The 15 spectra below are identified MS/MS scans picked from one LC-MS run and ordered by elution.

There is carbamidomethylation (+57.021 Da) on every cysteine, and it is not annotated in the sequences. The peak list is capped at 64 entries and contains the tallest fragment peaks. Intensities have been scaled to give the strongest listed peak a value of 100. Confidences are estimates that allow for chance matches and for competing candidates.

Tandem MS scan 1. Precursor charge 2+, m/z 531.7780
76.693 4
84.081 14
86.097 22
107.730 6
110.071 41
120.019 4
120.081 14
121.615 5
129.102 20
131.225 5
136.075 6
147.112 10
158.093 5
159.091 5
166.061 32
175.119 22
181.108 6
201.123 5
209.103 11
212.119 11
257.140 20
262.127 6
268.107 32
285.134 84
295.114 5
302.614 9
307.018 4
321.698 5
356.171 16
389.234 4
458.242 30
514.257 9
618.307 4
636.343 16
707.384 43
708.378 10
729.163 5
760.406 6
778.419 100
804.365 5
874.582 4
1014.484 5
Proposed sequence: FHAASLNFR [99%]
Mods: none | Cleavages seen: 5 of 8 | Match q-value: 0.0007
Matched peaks: y1 175.119, y5 636.343, y6 707.384, y7 778.419, y8^2 458.242, b2 285.134, b3 356.171, y1-NH3 158.093, y7-H2O 760.406, a2 257.140, internal HA-CO 181.108, internal SL 201.123, internal HA 209.103, imm L/I 86.097, imm H 110.071, imm F 120.081

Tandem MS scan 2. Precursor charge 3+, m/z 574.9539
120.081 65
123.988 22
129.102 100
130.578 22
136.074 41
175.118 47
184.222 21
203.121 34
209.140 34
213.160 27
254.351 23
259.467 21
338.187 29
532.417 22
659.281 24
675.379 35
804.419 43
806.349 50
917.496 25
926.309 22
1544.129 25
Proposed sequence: HVGDSYFLESGDKIR [90%]
Mods: none | Cleavages seen: 5 of 14 | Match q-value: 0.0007 | Protein: Fe2OG dioxygenase domain-containing protein (ASPBRDRAFT_175890, A0A1L9ULR8) | Protein positions: 66-80
Matched peaks: y1 175.118, y6 675.379, y6^2 338.187, y7 804.419, y8 917.496, b6 659.281, b7 806.349, a2 209.140, imm F 120.081, imm Y 136.074

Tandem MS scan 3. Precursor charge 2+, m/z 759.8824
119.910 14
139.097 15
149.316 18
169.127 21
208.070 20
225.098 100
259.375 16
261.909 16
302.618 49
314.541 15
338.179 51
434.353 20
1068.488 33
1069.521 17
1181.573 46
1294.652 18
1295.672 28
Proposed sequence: SHILNTYDEALSR [90%]
Mods: none | Cleavages seen: 3 of 12 | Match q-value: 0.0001 | Protein: EF-hand domain-containing protein (ASPBRDRAFT_167786, A0A1L9V2R1) | Protein positions: 371-383
Matched peaks: y9 1068.488, y10 1181.573, y11 1294.652, b2 225.098, b3 338.179

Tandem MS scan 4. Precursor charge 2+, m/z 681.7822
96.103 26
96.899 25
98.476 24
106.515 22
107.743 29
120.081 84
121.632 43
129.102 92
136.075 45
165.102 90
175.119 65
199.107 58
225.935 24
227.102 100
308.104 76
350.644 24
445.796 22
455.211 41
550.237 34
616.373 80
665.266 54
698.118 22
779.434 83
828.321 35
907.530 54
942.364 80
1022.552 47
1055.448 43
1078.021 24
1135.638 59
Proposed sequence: FCINYDTNCR [99%]
Mods: only the fixed ones | Cleavages seen: 6 of 9 | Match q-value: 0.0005 | Protein: Uncharacterized protein (ASPBRDRAFT_78115, A0A1L9U876) | Protein positions: 230-239
Matched peaks: y1 175.119, y4 550.237, y5 665.266, y6 828.321, y7 942.364, y8 1055.448, b2 308.104, imm F 120.081, imm Y 136.075

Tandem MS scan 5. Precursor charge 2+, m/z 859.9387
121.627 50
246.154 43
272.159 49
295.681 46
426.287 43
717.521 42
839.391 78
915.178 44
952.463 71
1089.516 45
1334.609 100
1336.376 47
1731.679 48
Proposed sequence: GITISSAHIEYATEAR [90%]
Mods: none | Cleavages seen: 6 of 15 | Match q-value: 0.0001 | Protein: Elongation factor Tu (ASPBRDRAFT_122169, A0A1L9UQ07) | Protein positions: 100-115
Matched peaks: y2 246.154, y7 839.391, y8 952.463, y9 1089.516, y12 1334.609, b3 272.159

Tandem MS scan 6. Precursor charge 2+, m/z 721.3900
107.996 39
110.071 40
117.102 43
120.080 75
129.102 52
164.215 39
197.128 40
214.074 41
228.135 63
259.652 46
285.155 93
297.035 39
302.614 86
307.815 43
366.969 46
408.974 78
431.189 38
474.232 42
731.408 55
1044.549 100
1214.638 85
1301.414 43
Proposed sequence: VQGINQATDNIIR [90%]
Mods: none | Cleavages seen: 4 of 12 | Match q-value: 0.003 | Protein: L-type lectin-like domain-containing protein (ASPBRDRAFT_136332, A0A1L9U6E5) | Protein positions: 286-298
Matched peaks: y6 731.408, y9 1044.549, y11 1214.638, b2 228.135, b3 285.155

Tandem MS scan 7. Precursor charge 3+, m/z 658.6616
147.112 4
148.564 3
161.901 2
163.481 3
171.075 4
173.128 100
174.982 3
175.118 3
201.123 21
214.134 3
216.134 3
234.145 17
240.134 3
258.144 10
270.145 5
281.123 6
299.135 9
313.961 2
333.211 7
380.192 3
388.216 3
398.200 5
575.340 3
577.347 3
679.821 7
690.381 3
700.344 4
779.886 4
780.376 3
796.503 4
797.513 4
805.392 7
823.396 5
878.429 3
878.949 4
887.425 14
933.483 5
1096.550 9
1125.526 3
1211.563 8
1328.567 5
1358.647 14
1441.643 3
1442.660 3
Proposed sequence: SLGASTVFDYKDDEIVSK [99%]
Mods: none | Cleavages seen: 13 of 17 | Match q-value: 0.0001 | Protein: Enoyl reductase (ER) domain-containing protein (ASPBRDRAFT_28578, A0A1L9UNP7) | Protein positions: 195-212
Matched peaks: y1 147.112, y2 234.145, y3 333.211, y5 575.340, y7 805.392, y8 933.483, y9 1096.550, y10 1211.563, y11 1358.647, y11^2 679.821, y13^2 779.886, y14^2 823.396, y16^2 887.425, b2 201.123, b3 258.144, b9 878.429, y2-H2O 216.134, b3-H2O 240.134, b5-H2O 398.200, a2 173.128

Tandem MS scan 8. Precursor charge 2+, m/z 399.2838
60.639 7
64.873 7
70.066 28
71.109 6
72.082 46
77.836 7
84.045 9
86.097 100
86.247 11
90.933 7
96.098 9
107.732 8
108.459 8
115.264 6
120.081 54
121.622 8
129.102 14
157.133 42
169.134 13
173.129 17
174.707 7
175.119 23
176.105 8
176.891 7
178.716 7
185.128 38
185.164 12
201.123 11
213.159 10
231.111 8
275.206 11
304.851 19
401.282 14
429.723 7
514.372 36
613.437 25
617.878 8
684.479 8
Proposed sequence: LAVLILR [98%]
Mods: none | Cleavages seen: 5 of 6 | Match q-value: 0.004 | Protein: Clp R domain-containing protein (ASPBRDRAFT_442369, A0A1L9URA5) | Protein positions: 866-872
Matched peaks: y1 175.119, y3 401.282, y4 514.372, y5 613.437, y6 684.479, b2 185.128, a2 157.133, internal VL-CO 185.164, internal VL 213.159, imm V 72.082, imm L/I 86.097

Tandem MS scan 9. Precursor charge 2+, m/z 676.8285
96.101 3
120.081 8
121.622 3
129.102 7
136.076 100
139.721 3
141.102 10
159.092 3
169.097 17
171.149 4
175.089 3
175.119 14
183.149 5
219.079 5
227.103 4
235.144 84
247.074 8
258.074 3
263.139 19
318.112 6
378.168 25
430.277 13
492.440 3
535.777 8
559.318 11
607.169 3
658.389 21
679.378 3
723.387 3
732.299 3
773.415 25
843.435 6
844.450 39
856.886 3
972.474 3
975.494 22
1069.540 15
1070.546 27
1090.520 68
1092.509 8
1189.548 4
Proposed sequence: YVDMADVEAIAR [99%]
Mods: none | Cleavages seen: 8 of 11 | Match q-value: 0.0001 | Protein: Eisosome protein 1 (ASPBRDRAFT_45014, A0A1L9UGF9) | Protein positions: 428-439
Matched peaks: y1 175.119, y4 430.277, y5 559.318, y6 658.389, y7 773.415, y8 844.450, y9 975.494, y10 1090.520, b2 263.139, b3 378.168, a2 235.144, internal DM-CO 219.079, internal DM 247.074, internal DMA 318.112, imm Y 136.076

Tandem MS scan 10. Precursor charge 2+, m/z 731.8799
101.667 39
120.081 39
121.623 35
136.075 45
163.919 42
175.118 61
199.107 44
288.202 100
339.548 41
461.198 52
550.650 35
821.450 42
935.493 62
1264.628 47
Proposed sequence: TPETVNTFLGDLR [90%]
Mods: none | Cleavages seen: 5 of 12 | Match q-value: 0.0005 | Protein: Peptidase M3A/M3B catalytic domain-containing protein (ASPBRDRAFT_54188, A0A1L9UL03) | Protein positions: 279-291
Matched peaks: y1 175.118, y2 288.202, y7 821.450, y8 935.493, b2 199.107, imm F 120.081

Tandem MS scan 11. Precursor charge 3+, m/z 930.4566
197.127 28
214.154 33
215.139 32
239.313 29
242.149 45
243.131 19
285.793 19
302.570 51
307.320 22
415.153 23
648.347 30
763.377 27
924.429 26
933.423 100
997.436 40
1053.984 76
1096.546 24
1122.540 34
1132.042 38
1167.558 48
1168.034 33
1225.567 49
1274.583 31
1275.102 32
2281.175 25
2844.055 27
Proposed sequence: QLVDAGVLQPGEAANDDRDFENLFR [90%]
Mods: none | Cleavages seen: 7 of 24 | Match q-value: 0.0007 | Protein: SAC domain-containing protein (ASPBRDRAFT_55882, A0A1L9UHU8) | Protein positions: 480-504
Matched peaks: y8 1096.546, y16^2 933.423, y17^2 997.436, y18^2 1053.984, y20^2 1132.042, y21^2 1167.558, y23^2 1274.583, b2 242.149, y16-H2O^2 924.429, b23-H2O^2 1225.567, a2 214.154

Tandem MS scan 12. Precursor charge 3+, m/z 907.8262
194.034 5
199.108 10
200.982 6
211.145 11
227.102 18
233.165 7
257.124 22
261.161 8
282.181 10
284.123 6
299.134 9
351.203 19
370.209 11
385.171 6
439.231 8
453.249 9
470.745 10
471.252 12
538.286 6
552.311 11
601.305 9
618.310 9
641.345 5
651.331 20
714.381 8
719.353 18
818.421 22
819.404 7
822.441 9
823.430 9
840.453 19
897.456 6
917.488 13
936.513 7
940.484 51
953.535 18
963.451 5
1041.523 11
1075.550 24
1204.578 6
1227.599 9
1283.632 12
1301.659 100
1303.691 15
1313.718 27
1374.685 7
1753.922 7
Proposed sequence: NAALTVGNVLPLASVPEGTVVTNVEEK [90%]
Mods: none | Cleavages seen: 12 of 26 | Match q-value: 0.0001 | Protein: Uncharacterized protein (ASPBRDRAFT_159519, A0A1L9UAI3) | Protein positions: 93-119
Matched peaks: y5 618.310, y6 719.353, y7 818.421, y8 917.488, y10 1075.550, y10^2 538.286, y11 1204.578, y12 1301.659, y12^2 651.331, b3 257.124, b4 370.209, b5 471.252, b9 840.453, b10 953.535, y12-H2O 1283.632, b5-H2O 453.249, b6-H2O 552.311, b9-H2O 822.441, b9-NH3 823.430, b10-NH3 936.513, internal PE-CO 199.108, internal LP 211.145, internal PE 227.102, internal PLA 282.181, internal PEG 284.123, internal PEGT 385.171

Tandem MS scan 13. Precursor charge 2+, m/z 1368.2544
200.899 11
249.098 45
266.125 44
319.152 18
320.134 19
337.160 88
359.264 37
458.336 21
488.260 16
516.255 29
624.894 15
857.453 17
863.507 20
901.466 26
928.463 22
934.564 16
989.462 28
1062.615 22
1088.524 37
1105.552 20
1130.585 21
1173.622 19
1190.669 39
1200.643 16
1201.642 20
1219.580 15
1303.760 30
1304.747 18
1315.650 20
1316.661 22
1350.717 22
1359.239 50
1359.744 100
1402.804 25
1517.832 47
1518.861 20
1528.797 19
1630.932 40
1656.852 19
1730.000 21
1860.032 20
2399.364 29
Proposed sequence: QHAPVSGTVEVIDVIQGAAYLEVLVK [99%]
Mods: none | Cleavages seen: 13 of 25 | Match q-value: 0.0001 | Protein: Phosphatidylserine decarboxylase (ASPBRDRAFT_49221, A0A1L9U396) | Protein positions: 263-288
Matched peaks: y3 359.264, y4 458.336, y7 863.507, y8 934.564, y10 1062.615, y11 1190.669, y12 1303.760, y13 1402.804, y14 1517.832, y15 1630.932, y16 1730.000, y23 2399.364, b2 266.125, b3 337.160, b11 1105.552, b18^2 901.466, b2-NH3 249.098, b3-H2O 319.152, b3-NH3 320.134, b5-NH3 516.255, b10-NH3 989.462, b11-NH3 1088.524, b12-H2O 1200.643, b12-NH3 1201.642, b13-H2O 1315.650, b13-NH3 1316.661, b15-NH3 1528.797, b16-NH3 1656.852, b17-NH3^2 857.453, b19-NH3^2 928.463, b22-H2O^2 1130.585, precursor-H2O^2 1359.239, precursor-NH3^2 1359.744

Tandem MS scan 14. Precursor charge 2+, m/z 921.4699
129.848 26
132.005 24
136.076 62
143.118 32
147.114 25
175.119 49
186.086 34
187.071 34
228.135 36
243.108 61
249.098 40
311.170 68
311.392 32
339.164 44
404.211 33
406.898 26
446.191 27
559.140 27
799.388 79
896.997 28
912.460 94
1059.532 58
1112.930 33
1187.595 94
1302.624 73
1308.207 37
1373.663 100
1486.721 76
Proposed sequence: QGGILADQFIGFWYAR [99%]
Mods: none | Cleavages seen: 10 of 15 | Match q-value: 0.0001 | Protein: Xaa-Pro dipeptidyl-peptidase C-terminal domain-containing protein (ASPBRDRAFT_39116, A0A1L9UYB3) | Protein positions: 189-204
Matched peaks: y1 175.119, y6 799.388, y7 912.460, y8 1059.532, y9 1187.595, y10 1302.624, y11 1373.663, y12 1486.721, b2 186.086, b3 243.108, b4-NH3 339.164, internal AD 187.071, internal GGI 228.135, imm Y 136.076

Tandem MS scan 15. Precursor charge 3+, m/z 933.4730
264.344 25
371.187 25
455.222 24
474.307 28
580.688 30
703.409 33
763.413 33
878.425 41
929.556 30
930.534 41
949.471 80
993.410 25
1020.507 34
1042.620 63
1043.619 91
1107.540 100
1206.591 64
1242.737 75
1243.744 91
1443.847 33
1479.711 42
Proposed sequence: LGEAEDVLRSDFFLVSAADAFVEAAR [90%]
Mods: none | Cleavages seen: 8 of 25 | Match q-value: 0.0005 | Protein: Eukaryotic translation initiation factor 3 subunit E (INT6, A0A1L9UX28) | Protein positions: 340-365
Matched peaks: y7 763.413, y8 878.425, y9 949.471, y10 1020.507, y11 1107.540, y12 1206.591, b4 371.187, b13 1479.711

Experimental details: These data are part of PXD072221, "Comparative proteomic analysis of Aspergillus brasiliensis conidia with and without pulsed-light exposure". The material is from Aspergillus brasiliensis CBS 101740. Sample details: strain: CBS 101740; material: conidia; treatment: pulsed light; dose: 1.24 J/cm2. The digest was prepared with trypsin. Data were collected on Q Exactive HF.